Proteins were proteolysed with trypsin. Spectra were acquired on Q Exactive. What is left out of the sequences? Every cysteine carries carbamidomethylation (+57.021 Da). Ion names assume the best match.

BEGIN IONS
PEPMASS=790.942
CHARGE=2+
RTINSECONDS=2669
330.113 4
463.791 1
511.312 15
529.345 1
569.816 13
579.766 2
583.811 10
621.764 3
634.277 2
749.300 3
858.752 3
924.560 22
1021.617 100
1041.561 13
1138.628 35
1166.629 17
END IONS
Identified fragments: {"y5": 529.345, "y9": 924.560, "y10 +P": 1021.617, "y10²⁺": 511.312}
Proposed peptide: ISGSNTPPQGLLALGR [0.60]